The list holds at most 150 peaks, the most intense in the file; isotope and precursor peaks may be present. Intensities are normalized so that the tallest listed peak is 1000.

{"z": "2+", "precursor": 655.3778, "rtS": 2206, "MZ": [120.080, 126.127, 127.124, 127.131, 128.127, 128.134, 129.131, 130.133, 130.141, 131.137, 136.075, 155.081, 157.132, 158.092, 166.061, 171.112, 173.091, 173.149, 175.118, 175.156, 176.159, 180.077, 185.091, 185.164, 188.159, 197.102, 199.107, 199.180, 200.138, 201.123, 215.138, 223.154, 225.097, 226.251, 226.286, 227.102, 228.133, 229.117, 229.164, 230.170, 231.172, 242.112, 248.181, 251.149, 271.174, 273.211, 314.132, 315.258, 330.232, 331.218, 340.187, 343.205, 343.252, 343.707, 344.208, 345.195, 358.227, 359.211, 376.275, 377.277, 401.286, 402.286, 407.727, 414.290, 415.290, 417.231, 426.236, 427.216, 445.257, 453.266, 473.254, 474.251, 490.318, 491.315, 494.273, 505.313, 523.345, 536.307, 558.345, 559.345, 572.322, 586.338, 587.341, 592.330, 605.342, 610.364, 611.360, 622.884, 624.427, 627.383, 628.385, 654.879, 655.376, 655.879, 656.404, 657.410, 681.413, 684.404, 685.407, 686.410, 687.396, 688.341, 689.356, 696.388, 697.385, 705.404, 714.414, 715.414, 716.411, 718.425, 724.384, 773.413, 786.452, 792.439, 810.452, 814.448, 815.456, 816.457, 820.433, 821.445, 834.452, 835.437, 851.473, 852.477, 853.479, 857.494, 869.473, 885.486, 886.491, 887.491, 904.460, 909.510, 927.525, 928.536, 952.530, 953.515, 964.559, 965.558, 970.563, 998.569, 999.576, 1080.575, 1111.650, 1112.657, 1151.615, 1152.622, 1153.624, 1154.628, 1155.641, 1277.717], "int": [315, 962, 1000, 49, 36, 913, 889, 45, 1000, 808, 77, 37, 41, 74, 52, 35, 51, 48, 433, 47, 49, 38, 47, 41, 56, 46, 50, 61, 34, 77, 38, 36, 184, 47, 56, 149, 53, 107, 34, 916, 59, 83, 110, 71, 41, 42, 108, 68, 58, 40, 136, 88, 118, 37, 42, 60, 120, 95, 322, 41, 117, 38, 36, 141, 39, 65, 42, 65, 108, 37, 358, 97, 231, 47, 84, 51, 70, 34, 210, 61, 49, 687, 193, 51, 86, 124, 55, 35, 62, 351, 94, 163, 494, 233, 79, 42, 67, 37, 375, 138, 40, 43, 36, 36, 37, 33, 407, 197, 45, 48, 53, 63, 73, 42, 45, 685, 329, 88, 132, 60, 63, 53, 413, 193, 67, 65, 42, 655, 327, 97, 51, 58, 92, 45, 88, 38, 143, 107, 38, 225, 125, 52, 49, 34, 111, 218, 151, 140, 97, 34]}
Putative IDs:
* (tmt)-QSFLDGGK(tmt)	0.90
Modified residues: a TMT 6/10/11-plex tag on the N-terminus and a TMT 6/10/11-plex tag on K8
Formula: C53[13C]8H98N12[15N]2O17
Error: -2.5 ppm
Cleavages seen: 6 of 7
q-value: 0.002
Protein: Torsin-1A-interacting protein 2 (TOR1AIP2, Q8NFQ8)
Species: Homo sapiens
Neutral mass: 1308.741 Da
Annotation: 120.08 -> imm. F, 126.13 -> tag reporter, 127.12 -> tag reporter, 127.13 -> tag reporter, 128.13 -> tag reporter, 128.13 -> tag reporter, 129.13 -> tag reporter, 130.13 -> tag reporter, 130.14 -> tag reporter, 131.14 -> tag reporter, 230.17 -> cleaved tag, 231.17 -> cleaved tag isotope, 330.23 -> a1, 358.23 -> b1, 376.28 -> y1, 377.28 -> y1 isotope, 445.26 -> b2, 490.32 -> y3, 592.33 -> b3, 605.34 -> y4, 655.38 -> prec++, 655.88 -> prec++ isotope, 687.40 -> b4-H2O, 705.40 -> b4, 718.43 -> y5, 792.44 -> a5, 820.43 -> b5, 952.53 -> y7

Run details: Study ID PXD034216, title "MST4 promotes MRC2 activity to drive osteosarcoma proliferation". Sample species: Homo sapiens. Experimental condition: strain: SaOS-2; material: osteosarcoma cells; tmt mix: MST4 overexpression and empty vector control, three replicates each. Proteolytic enzyme: trypsin. Tandem mass spectra were obtained on Orbitrap Fusion by means of HCD fragmentation.